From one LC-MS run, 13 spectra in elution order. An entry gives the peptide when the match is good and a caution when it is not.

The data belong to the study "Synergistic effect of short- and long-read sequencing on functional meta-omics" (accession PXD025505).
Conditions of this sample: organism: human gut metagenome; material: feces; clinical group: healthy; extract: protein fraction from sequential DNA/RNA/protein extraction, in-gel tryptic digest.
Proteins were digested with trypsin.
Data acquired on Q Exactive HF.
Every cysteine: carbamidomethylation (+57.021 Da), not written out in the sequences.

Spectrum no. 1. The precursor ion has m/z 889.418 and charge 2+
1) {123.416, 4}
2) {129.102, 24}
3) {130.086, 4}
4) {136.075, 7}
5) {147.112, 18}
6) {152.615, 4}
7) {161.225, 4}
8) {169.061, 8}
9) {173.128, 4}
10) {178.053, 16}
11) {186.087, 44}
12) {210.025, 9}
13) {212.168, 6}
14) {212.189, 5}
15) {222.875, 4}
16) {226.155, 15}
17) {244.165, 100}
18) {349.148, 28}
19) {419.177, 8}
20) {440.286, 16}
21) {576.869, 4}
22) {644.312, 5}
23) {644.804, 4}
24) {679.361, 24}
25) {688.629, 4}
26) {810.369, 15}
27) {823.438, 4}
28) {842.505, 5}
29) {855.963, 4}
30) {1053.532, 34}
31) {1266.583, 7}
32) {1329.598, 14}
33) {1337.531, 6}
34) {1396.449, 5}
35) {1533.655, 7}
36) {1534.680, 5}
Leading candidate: GQYVM(ox)EPSHYEPVPK at M+1, probability 99%
PTMs: oxidation on M5 | Share of listed intensity explained: 68% | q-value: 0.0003 | Observed mass: 1776.821 Da (M+1 peak)
Ions assigned: 244.165 (y2) | 186.087 (b2) | 1053.532 (y9) | 349.148 (b3) | 129.102 (y1-H2O) | 147.112 (y1) | 440.286 (y4) | 226.155 (y2-H2O) | 1329.598 (y11) | 169.061 (b2-NH3) | 1533.655 (b13) | 136.075 (Imm-Y) | 1337.531 (b11) | 130.086 (y1-NH3)

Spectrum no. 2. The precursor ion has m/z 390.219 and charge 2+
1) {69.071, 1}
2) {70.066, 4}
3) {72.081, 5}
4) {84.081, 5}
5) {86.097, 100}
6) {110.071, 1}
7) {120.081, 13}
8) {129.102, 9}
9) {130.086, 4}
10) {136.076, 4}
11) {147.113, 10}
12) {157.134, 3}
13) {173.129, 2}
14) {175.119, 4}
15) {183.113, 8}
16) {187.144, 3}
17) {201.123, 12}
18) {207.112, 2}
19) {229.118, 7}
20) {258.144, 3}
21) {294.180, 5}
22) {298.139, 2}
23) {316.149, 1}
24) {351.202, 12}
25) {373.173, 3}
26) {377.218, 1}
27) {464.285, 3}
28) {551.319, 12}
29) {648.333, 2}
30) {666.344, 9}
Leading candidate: LDSLGFK, probability 99%
PTMs: none | Share of listed intensity explained: 85% | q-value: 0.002 | Observed mass: 778.423 Da
Ions assigned: 86.097 (Imm-L/I) | 120.081 (Imm-F) | 201.123 (a2) | 551.319 (y5) | 351.202 (y3) | 147.113 (y1) | 129.102 (y1-H2O) | 666.344 (y6) | 229.118 (b2) | 294.180 (y2) | 84.081 (Imm-K-NH3) | 130.086 (y1-NH3) | 373.173 (int DSLG) | 464.285 (y4) | 258.144 (int SLG) | 298.139 (b3-H2O) | 648.333 (y6-H2O) | 316.149 (b3)

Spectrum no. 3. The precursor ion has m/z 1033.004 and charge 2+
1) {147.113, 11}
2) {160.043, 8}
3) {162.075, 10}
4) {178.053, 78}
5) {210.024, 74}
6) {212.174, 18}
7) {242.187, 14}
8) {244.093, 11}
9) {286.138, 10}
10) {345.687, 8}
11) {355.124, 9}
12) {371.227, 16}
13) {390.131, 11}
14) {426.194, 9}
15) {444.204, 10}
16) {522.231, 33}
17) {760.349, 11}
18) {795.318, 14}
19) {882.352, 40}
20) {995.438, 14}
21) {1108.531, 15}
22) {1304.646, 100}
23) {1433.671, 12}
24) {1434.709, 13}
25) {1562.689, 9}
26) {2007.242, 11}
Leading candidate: IKEMEEPVLLSGTDGCGTK at M+1, probability 99%
PTMs: only the fixed ones | Share of listed intensity explained: 51% | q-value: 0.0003 | Observed mass: 2063.993 Da (M+1 peak)
Ions assigned: 1304.646 (y13) | 882.352 (y9) | 522.231 (y5) | 371.227 (b3) | 1108.531 (y11) | 995.438 (y10) | 795.318 (y8) | 242.187 (b2) | 1433.671 (y14) | 390.131 (int EME) | 760.349 (b6) | 147.113 (y1)

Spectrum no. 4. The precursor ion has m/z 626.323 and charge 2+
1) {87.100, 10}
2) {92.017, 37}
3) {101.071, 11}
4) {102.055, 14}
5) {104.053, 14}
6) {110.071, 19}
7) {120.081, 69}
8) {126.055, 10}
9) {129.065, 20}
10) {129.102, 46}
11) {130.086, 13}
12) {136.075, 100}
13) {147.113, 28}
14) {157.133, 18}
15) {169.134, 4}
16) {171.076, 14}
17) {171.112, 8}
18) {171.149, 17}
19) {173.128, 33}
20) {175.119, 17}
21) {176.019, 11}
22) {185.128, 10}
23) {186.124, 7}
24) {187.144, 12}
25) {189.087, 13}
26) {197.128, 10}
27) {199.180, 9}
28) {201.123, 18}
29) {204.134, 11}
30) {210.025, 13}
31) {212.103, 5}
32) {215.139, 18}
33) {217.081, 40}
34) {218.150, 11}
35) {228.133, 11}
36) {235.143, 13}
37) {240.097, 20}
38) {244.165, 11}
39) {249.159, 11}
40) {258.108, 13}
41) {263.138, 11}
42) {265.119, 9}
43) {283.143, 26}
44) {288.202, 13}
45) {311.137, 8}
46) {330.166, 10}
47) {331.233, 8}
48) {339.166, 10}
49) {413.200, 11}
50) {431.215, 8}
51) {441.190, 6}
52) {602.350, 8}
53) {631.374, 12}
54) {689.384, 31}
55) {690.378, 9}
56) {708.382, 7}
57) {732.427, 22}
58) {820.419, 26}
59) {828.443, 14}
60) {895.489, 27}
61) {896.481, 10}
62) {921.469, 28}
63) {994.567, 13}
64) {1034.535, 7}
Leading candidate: TDLTMSAAELAK at M+1, probability 99%
PTMs: none | Share of listed intensity explained: 30% | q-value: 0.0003 | Observed mass: 1250.631 Da (M+1 peak)
Ions assigned: 129.102 (y1-H2O) | 217.081 (b2) | 689.384 (y7) | 921.469 (y9) | 147.113 (y1) | 820.419 (y8) | 201.123 (y2-NH3) | 104.053 (Imm-M) | 102.055 (Imm-E) | 130.086 (y1-NH3) | 189.087 (a2) | 218.150 (y2) | 413.200 (b4-H2O) | 330.166 (b3) | 331.233 (y3) | 431.215 (b4) | 602.350 (y6)

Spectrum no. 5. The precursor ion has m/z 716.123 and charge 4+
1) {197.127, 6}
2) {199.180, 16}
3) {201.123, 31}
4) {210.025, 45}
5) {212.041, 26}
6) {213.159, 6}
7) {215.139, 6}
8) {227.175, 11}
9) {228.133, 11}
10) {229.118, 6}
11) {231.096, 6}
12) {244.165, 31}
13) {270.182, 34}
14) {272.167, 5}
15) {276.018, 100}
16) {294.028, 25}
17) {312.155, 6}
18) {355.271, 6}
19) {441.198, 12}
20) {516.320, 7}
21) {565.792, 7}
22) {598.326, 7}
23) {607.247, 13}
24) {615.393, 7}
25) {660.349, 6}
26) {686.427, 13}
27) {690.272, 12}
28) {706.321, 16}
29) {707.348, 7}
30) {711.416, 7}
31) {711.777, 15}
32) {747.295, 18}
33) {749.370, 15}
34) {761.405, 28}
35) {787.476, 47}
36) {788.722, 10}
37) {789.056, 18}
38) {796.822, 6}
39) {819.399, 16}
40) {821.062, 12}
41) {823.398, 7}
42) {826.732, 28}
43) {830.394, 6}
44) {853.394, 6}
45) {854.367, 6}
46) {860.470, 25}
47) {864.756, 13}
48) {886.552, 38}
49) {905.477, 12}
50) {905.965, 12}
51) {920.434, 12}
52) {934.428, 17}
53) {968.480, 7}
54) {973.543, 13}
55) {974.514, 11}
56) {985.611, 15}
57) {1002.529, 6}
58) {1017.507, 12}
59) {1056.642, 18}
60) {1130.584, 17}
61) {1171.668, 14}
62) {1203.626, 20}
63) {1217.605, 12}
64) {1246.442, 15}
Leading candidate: VGLINSGGESHGESDLHDAVVTAVVNKR at M+1, probability 95%
PTMs: none | Share of listed intensity explained: 29% | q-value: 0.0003 | Observed mass: 2860.463 Da (M+1 peak)
Ions assigned: 787.476 (y7) | 886.552 (y8) | 270.182 (b3) | 826.732 (y24+++) | 1056.642 (y10) | 789.056 (y23+++ M+1) | 749.370 (b23+++) | 985.611 (y9) | 1171.668 (y11) | 686.427 (y6) | 1017.507 (y19++) | 905.477 (y17++) | 788.722 (y23+++) | 711.416 (y13++) | 615.393 (y5) | 516.320 (y4)

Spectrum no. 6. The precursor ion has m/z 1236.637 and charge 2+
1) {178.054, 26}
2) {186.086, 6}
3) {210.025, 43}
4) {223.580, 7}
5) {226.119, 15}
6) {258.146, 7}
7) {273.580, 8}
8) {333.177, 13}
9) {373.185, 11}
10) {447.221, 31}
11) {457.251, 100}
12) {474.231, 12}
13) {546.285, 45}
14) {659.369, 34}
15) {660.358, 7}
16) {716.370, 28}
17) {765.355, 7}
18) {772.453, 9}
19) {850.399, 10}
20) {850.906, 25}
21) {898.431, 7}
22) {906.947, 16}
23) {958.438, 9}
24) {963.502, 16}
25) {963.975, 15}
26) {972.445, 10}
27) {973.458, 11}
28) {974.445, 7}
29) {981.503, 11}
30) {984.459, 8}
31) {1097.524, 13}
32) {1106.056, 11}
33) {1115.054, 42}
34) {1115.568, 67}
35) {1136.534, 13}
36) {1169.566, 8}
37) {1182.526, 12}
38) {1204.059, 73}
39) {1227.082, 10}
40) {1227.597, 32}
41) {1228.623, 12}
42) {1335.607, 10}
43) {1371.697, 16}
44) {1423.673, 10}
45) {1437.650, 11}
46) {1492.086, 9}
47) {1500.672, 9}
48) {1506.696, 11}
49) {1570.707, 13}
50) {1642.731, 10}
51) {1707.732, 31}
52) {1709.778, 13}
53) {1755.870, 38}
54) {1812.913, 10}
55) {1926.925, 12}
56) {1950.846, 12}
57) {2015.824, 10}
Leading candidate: NKPQFTPHVDTGDYVIIVNADK at M+1, probability 90%
PTMs: none | Share of listed intensity explained: 39% | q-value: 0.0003 | Observed mass: 2471.259 Da (M+1 peak)
Ions assigned: 546.285 (y5) | 1115.054 (y20++) | 1755.870 (y16) | 659.369 (y6) | 1227.597 (precursor-NH3++) | 447.221 (y4) | 716.370 (b6) | 850.906 (b15++ M+1) | 906.947 (b16++) | 963.502 (b17++) | 226.119 (b2-NH3) | 333.177 (y3) | 474.231 (int PQFT) | 1437.650 (b13) | 373.185 (int PQF) | 1106.056 (y20-H2O++) | 1812.913 (b16) | 850.399 (b15++) | 772.453 (y7) | 898.431 (b16-NH3++)

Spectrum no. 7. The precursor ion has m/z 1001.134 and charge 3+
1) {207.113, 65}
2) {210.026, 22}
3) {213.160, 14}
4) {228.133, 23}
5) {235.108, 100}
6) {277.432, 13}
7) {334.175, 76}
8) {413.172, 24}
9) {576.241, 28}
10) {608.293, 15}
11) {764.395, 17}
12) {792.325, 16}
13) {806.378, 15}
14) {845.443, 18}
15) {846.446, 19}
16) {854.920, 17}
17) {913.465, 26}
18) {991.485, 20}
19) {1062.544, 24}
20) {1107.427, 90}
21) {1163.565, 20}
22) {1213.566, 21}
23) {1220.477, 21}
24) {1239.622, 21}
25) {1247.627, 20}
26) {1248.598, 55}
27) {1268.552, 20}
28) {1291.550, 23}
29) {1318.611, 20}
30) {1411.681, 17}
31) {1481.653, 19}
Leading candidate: SFVIQLAGHKGDNPEDAIWESEYHQE at M+2, probability 90%
PTMs: none | Share of listed intensity explained: 53% | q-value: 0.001 | Observed mass: 3000.380 Da (M+2 peak)
Ions assigned: 235.108 (b2) | 1107.427 (y8) | 334.175 (b3) | 207.113 (a2) | 576.241 (y4) | 413.172 (y3) | 1291.550 (y10) | 1268.552 (y22-NH3++) | 854.920 (b16++) | 792.325 (y6) | 213.160 (int VI)

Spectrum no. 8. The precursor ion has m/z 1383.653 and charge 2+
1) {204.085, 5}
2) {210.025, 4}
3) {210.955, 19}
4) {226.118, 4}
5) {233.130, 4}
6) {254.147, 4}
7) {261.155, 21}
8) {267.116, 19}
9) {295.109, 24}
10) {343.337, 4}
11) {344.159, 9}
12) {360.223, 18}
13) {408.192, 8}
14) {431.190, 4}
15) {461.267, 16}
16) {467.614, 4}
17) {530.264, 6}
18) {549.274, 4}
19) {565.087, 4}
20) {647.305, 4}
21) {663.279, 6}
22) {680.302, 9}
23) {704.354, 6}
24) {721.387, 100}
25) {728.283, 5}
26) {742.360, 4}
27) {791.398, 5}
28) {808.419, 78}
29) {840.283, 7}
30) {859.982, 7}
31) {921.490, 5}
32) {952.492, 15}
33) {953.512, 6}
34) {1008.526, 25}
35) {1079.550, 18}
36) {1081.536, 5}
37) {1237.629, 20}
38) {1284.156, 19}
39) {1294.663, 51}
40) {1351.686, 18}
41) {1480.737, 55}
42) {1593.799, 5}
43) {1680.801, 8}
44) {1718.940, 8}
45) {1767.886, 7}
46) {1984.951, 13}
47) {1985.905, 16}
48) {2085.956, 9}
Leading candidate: MYISNATGCSSIWGGTASISPYTVNK at M+1, probability 99%
PTMs: only the fixed ones | Share of listed intensity explained: 72% | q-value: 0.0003 | Observed mass: 2765.291 Da (M+1 peak)
Ions assigned: 721.387 (y6) | 808.419 (y7) | 1480.737 (y14) | 1294.663 (y13) | 1008.526 (y9) | 295.109 (b2) | 261.155 (y2) | 1237.629 (y12) | 267.116 (a2) | 360.223 (y3) | 1079.550 (y10) | 461.267 (y4) | 1984.951 (y19) | 680.302 (b6) | 2085.956 (y20) | 408.192 (b3) | 1767.886 (y17) | 663.279 (b6-NH3) | 704.354 (y6-NH3) | 921.490 (y8) | 1593.799 (y15) | 791.398 (y7-NH3)

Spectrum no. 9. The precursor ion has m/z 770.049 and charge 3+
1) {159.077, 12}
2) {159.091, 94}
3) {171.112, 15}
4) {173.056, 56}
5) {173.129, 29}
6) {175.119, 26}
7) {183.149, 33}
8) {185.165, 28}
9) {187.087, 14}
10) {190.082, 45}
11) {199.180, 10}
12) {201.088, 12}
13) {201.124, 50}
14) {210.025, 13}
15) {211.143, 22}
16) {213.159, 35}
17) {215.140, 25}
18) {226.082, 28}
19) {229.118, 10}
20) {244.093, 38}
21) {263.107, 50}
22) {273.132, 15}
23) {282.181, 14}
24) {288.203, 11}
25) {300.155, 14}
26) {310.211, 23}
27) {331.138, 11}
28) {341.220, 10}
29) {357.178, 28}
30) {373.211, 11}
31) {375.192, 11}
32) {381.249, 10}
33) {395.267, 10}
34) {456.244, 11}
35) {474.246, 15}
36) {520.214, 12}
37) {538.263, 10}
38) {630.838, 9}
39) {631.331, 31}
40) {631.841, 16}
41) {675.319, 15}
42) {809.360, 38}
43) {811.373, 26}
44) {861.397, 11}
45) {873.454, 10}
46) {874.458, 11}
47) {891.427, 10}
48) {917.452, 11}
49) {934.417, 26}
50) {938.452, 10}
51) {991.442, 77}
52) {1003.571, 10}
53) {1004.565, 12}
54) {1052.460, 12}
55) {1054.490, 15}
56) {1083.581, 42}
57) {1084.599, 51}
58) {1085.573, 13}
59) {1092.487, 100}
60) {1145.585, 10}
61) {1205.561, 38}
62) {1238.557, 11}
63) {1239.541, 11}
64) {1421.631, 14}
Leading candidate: SSSIVLVAESELTGGAMHYAER at M+1, probability 99%
PTMs: none | Share of listed intensity explained: 30% | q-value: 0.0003 | Observed mass: 2307.125 Da (M+1 peak)
Ions assigned: 1092.487 (y10) | 991.442 (y9) | 1205.561 (y11) | 244.093 (b3-H2O) | 357.178 (b4-H2O) | 811.373 (y15++) | 934.417 (y8) | 175.119 (y1) | 675.319 (y5) | 300.155 (int VAE) | 1421.631 (y13) | 375.192 (b4) | 917.452 (y17++) | 456.244 (b5-H2O) | 538.263 (y4)

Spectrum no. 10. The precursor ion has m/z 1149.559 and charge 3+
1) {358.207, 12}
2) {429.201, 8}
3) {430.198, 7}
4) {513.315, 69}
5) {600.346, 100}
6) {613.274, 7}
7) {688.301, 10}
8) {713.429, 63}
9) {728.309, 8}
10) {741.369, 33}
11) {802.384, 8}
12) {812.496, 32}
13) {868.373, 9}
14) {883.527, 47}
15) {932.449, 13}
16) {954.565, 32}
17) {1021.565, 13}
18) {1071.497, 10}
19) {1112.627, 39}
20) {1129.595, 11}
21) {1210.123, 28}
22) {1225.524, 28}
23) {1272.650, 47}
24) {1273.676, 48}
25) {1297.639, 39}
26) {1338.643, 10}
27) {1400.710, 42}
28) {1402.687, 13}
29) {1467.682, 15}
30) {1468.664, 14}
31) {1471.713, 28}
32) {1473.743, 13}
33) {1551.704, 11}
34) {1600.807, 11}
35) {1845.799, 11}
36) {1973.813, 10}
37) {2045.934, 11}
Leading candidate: VECRPVPEEELETFEEAGACGTAAVISPIQR at M+2, probability 90%
PTMs: only the fixed ones | Share of listed intensity explained: 61% | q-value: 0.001 | Observed mass: 3445.655 Da (M+2 peak)
Ions assigned: 600.346 (y5) | 513.315 (y4) | 713.429 (y6) | 883.527 (y8) | 1272.650 (y12) | 1400.710 (y14) | 1112.627 (y11) | 741.369 (b6) | 812.496 (y7) | 954.565 (y9) | 1467.682 (b12) | 1551.704 (b13-NH3) | 1600.807 (y16) | 1338.643 (b11) | 613.274 (b10++)

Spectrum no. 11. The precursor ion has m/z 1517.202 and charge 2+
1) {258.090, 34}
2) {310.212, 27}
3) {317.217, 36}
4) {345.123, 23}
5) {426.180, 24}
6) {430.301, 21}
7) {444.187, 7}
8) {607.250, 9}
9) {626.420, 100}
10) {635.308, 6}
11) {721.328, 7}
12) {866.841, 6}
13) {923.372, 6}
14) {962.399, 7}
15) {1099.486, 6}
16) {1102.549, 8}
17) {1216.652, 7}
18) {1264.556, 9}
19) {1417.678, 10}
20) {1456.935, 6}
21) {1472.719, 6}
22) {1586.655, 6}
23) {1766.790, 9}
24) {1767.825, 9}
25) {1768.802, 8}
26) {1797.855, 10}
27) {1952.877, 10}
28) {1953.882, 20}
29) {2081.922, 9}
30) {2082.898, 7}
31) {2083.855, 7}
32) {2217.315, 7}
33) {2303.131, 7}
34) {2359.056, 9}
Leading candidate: MVPCSVYLEGEYGESDICCGVPVILGK at M+2, probability 60%
Observed mass: 3032.389 Da (M+2 peak)
Ions assigned: 626.420 (y6) | 317.217 (y3) | 310.212 (int PVI) | 345.123 (int PCS) | 430.301 (y4) | 1953.882 (y18 M+1) | 1952.877 (y18) | 2081.922 (y19) | 607.250 (int PCSVY) | 1102.549 (y10) | 444.187 (int VPCS)

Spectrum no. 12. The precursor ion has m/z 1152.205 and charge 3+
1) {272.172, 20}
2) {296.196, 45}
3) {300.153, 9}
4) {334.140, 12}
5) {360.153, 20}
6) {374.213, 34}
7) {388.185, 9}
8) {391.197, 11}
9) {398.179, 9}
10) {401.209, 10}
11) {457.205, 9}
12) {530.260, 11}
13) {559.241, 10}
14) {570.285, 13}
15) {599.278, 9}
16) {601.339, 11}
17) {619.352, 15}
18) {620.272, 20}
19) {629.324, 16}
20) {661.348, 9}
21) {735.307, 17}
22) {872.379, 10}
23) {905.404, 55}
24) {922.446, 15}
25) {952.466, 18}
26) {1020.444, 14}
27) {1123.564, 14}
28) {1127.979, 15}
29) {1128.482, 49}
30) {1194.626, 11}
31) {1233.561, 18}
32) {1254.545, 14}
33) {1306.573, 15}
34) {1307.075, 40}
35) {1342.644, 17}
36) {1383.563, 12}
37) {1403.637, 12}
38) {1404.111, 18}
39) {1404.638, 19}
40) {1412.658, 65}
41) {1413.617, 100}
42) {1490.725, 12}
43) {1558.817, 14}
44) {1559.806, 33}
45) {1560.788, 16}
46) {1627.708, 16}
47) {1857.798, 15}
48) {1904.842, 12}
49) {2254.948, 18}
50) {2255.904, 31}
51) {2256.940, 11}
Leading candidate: FGEPVVPDFPIPYHTEIMESFDGIDMDAAGR at M+2, probability 90%
PTMs: none | Share of listed intensity explained: 54% | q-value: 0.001 | Observed mass: 3453.593 Da (M+2 peak)
Ions assigned: 1412.658 (y25++) | 905.404 (y9) | 1128.482 (y20++ M+1) | 296.196 (int PVV) | 1307.075 (y23++ M+1) | 374.213 (y4) | 360.153 (int PDF) | 620.272 (y6) | 1404.111 (y25-NH3++) | 2254.948 (y20) | 735.307 (y7) | 1627.708 (y15) | 629.324 (b6) | 1857.798 (y17) | 1306.573 (y23++) | 1127.979 (y20++) | 1020.444 (y10) | 1254.545 (y12) | 1383.563 (y13) | 1403.637 (y25-H2O++) | 334.140 (b3) | 530.260 (b5) | 457.205 (int PDFP) | 398.179 (int PYH)

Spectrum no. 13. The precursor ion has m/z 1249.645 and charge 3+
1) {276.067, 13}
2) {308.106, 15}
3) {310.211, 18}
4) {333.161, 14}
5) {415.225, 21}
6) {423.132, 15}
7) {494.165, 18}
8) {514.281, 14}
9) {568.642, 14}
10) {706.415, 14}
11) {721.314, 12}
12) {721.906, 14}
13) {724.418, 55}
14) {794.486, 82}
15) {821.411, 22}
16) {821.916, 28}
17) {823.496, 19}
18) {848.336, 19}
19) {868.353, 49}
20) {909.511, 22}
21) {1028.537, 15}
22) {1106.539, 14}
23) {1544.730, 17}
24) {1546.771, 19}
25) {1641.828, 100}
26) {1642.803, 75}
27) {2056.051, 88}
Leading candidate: FCDAFNIPLVSLVDVPGFLPGTGQEYN(deam)GVILHGAK at M+1, probability 60%
Observed mass: 3745.913 Da (M+1 peak)
Ions assigned: 1641.828 (y16) | 2056.051 (y20) | 794.486 (y8) | 868.353 (b7) | 821.916 (y16++ M+1) | 821.411 (y16++) | 909.511 (y9) | 310.211 (int PLV) | 494.165 (b4) | 308.106 (b2) | 1028.537 (y20++) | 423.132 (b3)